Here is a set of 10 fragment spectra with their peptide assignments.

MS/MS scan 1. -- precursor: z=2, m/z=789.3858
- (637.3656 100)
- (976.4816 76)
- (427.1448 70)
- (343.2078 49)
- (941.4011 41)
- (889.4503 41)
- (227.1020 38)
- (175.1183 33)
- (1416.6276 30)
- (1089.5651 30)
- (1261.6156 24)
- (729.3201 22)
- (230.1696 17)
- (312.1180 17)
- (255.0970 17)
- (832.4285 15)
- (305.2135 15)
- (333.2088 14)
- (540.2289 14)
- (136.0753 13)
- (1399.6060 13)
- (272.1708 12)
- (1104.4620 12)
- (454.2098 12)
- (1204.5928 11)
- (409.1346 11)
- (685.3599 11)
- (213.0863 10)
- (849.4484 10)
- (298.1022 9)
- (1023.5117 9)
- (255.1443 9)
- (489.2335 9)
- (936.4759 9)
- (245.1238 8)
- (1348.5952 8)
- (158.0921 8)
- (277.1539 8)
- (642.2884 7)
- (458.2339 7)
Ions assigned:
mz,ion
175.1183,y1 +R
637.3656,y5
849.4484,y7 +PD
936.4759,y8 +S
1023.5117,y9 +S
454.2098,b1 +[+304.2071]-C[+45.9877]
642.2884,b3 +TS
729.3201,b4 +S
941.4011,b6 +PD
1104.4620,b7 +Y
158.0921,y1-NH3
245.1238,y2-NH3
343.2078,y3-H2O
213.0863,internal-PD
277.1539,internal-YL
489.2335,internal-PDYL
136.0753,imm(Y)
305.2135,tag ion
Rank 1: [+304.2071]-C[+45.9877]TSSPDYLVSR [90%]
Protein match: Huntingtin-interacting protein 1-related protein (Hip1r, Q9JKY5)
Neutral mass: 1576.757 Da

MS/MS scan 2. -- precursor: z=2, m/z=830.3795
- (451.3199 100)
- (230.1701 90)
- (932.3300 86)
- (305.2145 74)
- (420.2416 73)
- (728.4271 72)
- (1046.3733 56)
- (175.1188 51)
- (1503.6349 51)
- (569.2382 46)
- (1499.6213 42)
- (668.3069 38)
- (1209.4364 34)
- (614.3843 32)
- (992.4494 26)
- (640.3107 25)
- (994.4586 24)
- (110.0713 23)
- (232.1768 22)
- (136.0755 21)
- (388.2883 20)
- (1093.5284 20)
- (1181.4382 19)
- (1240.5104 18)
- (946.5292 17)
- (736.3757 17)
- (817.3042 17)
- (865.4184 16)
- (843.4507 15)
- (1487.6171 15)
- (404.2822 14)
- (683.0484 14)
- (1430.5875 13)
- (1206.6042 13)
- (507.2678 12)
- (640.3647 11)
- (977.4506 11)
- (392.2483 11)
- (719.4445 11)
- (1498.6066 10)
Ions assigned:
mz,ion
451.3199,y1 +K[+304.2071]
614.3843,y2 +Y
728.4271,y3 +N
843.4507,y4 +D
992.4494,y5 +C[+45.9877]
1240.5104,y7 +C[+45.9877]V
420.2416,b1 +[+304.2071]-D
569.2382,b2 +C[+45.9877]
668.3069,b3 +V
817.3042,b4 +C[+45.9877]
932.3300,b5 +D
1046.3733,b6 +N
1209.4364,b7 +Y
392.2483,a1
640.3107,a3
1181.4382,a7
136.0755,imm(Y)
305.2145,tag ion
Rank 1: [+304.2071]-DC[+45.9877]VC[+45.9877]DNYK[+304.2071] [90%]
Protein match: Epithelial cell adhesion molecule (Epcam, Q99JW5)
Neutral mass: 1658.744 Da

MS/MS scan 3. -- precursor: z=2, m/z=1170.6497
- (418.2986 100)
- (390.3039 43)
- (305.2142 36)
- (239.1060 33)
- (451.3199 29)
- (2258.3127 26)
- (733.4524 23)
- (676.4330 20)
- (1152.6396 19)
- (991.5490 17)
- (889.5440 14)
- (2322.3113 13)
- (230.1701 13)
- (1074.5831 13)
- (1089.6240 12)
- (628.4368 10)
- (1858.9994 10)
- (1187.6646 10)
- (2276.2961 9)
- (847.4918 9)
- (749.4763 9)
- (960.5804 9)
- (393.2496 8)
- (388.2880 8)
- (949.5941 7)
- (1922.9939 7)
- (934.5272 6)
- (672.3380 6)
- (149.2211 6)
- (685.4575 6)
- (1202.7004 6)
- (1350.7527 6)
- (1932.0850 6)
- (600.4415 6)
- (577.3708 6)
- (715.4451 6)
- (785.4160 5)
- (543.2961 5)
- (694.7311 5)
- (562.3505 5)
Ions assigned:
mz,ion
451.3199,y1 +K[+304.2071]
676.4330,y3 +PQ
733.4524,y4 +G
847.4918,y5 +N
934.5272,y6 +S
991.5490,y7 +G
1922.9939,y16
418.2986,b1 +[+304.2071]-L
628.4368,b3 +PL
685.4575,b4 +G
889.5440,b6 +GF
960.5804,b7 +A
1089.6240,b8 +E
1202.7004,b9 +L
562.3505,y2-NH3
715.4451,y4-H2O
1074.5831,y8-CH4SO
1187.6646,y9-CH4SO
1858.9994,y16-CH4SO
390.3039,a1
600.4415,a3
543.2961,internal-PLGGFA
305.2142,tag ion
Rank 1: [+304.2071]-LPLGGFAELM[+15.9949]GSNGPQK[+304.2071] [99%]
Elemental formula: C92[13C]14H172N22[15N]4O30S
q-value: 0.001
Protein match: NEDD4-like E3 ubiquitin-protein ligase WWP1 (Wwp1, Q8BZZ3)
Neutral mass: 2339.285 Da
Residues the ladder does not order: P2-L3, G5-F6, P15-Q16

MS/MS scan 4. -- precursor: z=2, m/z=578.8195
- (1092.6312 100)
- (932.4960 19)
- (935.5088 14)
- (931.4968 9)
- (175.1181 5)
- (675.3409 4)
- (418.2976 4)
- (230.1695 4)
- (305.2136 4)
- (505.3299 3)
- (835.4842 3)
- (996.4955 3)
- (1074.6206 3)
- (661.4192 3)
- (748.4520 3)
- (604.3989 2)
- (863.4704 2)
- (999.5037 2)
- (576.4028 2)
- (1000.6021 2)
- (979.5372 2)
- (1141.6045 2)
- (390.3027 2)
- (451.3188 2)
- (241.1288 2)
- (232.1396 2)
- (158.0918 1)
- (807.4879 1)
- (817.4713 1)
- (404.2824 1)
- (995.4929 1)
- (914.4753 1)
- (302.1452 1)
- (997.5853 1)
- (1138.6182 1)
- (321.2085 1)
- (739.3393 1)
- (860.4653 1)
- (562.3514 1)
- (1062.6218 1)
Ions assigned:
mz,ion
175.1181,y1 +R
739.3393,y7
418.2976,b1 +[+304.2071]-L
505.3299,b2 +S
604.3989,b3 +V
661.4192,b4 +G
748.4520,b5 +S
835.4842,b6 +S
158.0918,y1-NH3
675.3409,y7-CH4SO
817.4713,b6-H2O
390.3027,a1
576.4028,a3
807.4879,a6
305.2136,tag ion
Rank 1: [+304.2071]-LSVGSSM[+15.9949]R [90%]
Elemental formula: C41[13C]7H86N12[15N]2O16S
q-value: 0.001
Protein match: Large neutral amino acids transporter small subunit 4 (Slc43a2, Q8CGA3)
Neutral mass: 1155.624 Da
Residues the ladder does not order: none

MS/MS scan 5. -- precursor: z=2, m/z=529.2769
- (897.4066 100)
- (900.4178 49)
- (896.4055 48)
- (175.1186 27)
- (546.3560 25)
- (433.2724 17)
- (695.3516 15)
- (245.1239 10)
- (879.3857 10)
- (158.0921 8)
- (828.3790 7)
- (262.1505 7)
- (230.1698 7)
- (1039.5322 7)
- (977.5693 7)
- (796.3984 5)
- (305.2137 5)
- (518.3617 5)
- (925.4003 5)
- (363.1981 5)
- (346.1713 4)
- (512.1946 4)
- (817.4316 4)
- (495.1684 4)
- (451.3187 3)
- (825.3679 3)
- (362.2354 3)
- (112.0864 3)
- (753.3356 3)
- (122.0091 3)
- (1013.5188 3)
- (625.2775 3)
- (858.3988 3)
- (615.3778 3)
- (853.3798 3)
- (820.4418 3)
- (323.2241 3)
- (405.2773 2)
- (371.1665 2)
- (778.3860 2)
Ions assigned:
mz,ion
175.1186,y1 +R
262.1505,y2 +S
363.1981,y3 +T
512.1946,y4 +C[+45.9877]
625.2775,y5 +I
362.2354,b1 +[+304.2071]-G
433.2724,b2 +A
546.3560,b3 +I
695.3516,b4 +C[+45.9877]
796.3984,b5 +T
158.0921,y1-NH3
245.1239,y2-NH3
346.1713,y3-NH3
495.1684,y4-NH3
778.3860,b5-H2O
405.2773,a2
518.3617,a3
112.0864,imm(R-NH3)
305.2137,tag ion
Rank 1: [+304.2071]-GAIC[+45.9877]TSR [90%]
Neutral mass: 1056.539 Da

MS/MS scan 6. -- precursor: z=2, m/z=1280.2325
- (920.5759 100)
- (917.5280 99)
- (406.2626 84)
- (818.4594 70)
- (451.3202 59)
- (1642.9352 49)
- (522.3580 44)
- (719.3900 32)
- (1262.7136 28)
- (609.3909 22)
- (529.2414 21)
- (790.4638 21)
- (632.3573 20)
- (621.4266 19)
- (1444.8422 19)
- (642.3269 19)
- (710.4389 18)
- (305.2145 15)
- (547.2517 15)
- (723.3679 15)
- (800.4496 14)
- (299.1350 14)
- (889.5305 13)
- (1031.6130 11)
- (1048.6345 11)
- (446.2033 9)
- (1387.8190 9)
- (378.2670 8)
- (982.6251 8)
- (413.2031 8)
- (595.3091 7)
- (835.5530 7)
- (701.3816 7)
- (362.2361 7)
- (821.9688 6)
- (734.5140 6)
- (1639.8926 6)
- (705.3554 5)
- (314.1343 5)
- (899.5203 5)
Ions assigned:
mz,ion
451.3202,y1 +K[+304.2071]
522.3580,y2 +A
609.3909,y3 +S
710.4389,y4 +T
920.5759,y6 +PL
1048.6345,y7 +Q
1387.8190,y10 +PEL
1444.8422,y11 +G
1642.9352,y13 +PT
821.9688,y13++
406.2626,b1 +[+304.2071]-T
632.3573,b3 +PE
719.3900,b4 +S
818.4594,b5 +V
917.5280,b6 +V
1639.8926,b13
1031.6130,y7-NH3
701.3816,b4-H2O
800.4496,b5-H2O
899.5203,b6-H2O
378.2670,a1
790.4638,a5
889.5305,a6
314.1343,internal-PES
413.2031,internal-PESV
595.3091,internal-PTGPEL
305.2145,tag ion
Rank 1: [+304.2071]-TPESVVPTGPELQPLTSAK[+304.2071] [99%]
Elemental formula: C102[13C]14H193N23[15N]4O36
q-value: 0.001
Protein match: Mediator of DNA damage checkpoint protein 1 (Mdc1, Q5PSV9)
Neutral mass: 2558.450 Da
Residues the ladder does not order: P2-E3, P7-T8, P10-L12, P14-L15

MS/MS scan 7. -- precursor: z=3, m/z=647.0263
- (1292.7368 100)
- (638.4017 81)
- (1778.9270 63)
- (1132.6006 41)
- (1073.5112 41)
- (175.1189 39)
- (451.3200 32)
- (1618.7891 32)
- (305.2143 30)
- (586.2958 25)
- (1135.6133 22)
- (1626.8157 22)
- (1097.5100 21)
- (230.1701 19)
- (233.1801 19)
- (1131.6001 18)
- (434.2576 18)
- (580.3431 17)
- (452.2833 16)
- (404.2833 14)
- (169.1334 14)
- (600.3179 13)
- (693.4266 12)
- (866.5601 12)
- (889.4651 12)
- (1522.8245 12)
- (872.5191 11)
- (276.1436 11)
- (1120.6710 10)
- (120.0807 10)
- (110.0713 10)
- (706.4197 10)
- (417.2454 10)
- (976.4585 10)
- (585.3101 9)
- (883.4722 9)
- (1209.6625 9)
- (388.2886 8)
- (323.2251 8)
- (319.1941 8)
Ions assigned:
mz,ion
175.1189,y1 +R
417.2454,y3 +LE
976.4585,y8
1073.5112,y9 +P
434.2576,b1 +[+304.2071]-E
866.5601,b2 +K[+304.2071]
1209.6625,b5 +PPC[+45.9877]
1522.8245,b8 +LAE
305.2143,tag ion
Rank 1: [+304.2071]-EK[+304.2071]PPC[+45.9877]LAELER [90%]
Protein match: Testican-2 (Spock2, Q9ER58)
Neutral mass: 1938.057 Da

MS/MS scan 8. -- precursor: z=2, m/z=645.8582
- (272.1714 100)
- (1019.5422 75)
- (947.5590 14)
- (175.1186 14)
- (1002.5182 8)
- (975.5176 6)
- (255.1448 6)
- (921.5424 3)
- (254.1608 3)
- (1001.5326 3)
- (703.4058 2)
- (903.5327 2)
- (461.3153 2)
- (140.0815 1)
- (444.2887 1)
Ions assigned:
mz,ion
175.1186,y1 +R
272.1714,y2 +P
461.3153,b1 +[+304.2071]-R
1019.5422,b7
254.1608,y2-H2O
255.1448,y2-NH3
703.4058,b4-NH3
1001.5326,b7-H2O
1002.5182,b7-NH3
Rank 1: [+304.2071]-RTGTPSDPR [90%]
Elemental formula: C47[13C]7H92N16[15N]2O18
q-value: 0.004
Neutral mass: 1289.702 Da
Residues the ladder does not order: T2-D7

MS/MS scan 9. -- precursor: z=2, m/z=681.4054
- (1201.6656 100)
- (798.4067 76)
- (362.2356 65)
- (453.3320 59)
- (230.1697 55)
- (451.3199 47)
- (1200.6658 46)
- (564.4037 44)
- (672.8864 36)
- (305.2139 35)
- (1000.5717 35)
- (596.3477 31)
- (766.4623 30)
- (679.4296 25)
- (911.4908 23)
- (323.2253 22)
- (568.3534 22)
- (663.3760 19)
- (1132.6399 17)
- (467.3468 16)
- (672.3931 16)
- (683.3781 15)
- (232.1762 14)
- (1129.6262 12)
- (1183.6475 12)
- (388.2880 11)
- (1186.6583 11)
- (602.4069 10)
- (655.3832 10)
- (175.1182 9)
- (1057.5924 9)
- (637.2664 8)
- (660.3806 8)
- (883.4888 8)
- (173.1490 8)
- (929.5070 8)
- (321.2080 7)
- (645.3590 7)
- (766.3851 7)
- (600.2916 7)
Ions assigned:
mz,ion
451.3199,y1 +K[+304.2071]
564.4037,y2 +L
679.4296,y3 +D
766.4623,y4 +S
1000.5717,y6 +PH
362.2356,b1 +[+304.2071]-G
596.3477,b3 +PH
683.3781,b4 +S
798.4067,b5 +D
911.4908,b6 +L
568.3534,a3
655.3832,a4
672.3931,prec-H2O++
672.8864,prec-NH3++
305.2139,tag ion
Rank 1: [+304.2071]-GPHSDLK[+304.2071] [95%]
Elemental formula: C48[13C]14H102N12[15N]4O17
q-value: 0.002
Protein match: V-type proton ATPase subunit a (Tcirg1, Q91W06)
Neutral mass: 1360.796 Da
Residues the ladder does not order: P2-H3

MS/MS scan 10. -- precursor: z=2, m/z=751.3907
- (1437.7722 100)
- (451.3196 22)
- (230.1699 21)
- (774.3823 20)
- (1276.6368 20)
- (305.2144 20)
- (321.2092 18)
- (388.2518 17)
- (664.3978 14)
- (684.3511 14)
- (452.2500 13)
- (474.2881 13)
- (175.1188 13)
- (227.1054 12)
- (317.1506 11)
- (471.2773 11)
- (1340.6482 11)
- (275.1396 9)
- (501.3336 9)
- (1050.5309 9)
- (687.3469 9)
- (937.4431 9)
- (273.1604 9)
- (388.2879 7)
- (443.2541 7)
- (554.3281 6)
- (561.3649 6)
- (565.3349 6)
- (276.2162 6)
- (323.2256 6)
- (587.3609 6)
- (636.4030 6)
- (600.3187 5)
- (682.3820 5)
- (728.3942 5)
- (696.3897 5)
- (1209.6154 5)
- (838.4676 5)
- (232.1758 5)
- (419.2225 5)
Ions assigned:
mz,ion
451.3196,y1 +K[+304.2071]
600.3187,y2 +C[+45.9877]
687.3469,y3 +S
774.3823,y4 +S
937.4431,y5 +Y
1050.5309,y6 +L
452.2500,b1 +[+304.2071]-M[+15.9949]
565.3349,b2 +L
728.3942,b3 +Y
501.3336,b2-CH4SO
664.3978,b3-CH4SO
838.4676,b5-CH4SO
305.2144,tag ion
Rank 1: [+304.2071]-M[+15.9949]LYSSC[+45.9877]K[+304.2071] [90%]
Neutral mass: 1500.767 Da

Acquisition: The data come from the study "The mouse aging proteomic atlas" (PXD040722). The sample derives from Mus musculus. Proteomic atlas of aging across eight mouse tissues (aorta, brain, heart, kidney, liver, lung, gastrocnemius muscle, abdominal skin) from male mice aged 6, 15, 24 and 30 months, with 4 biological replicates per age. Whole-tissue lysates and, for five tissues, a low-soluble protein-enriched fraction were analysed with TMT16plex labelling, so each multiplexed run combines all ages. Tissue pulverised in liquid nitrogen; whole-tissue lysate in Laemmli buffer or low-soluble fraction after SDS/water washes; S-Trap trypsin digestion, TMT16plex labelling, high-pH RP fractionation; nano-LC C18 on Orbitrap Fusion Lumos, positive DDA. Peptides were produced with trypsin as the protease. Data acquired on Orbitrap Fusion Lumos.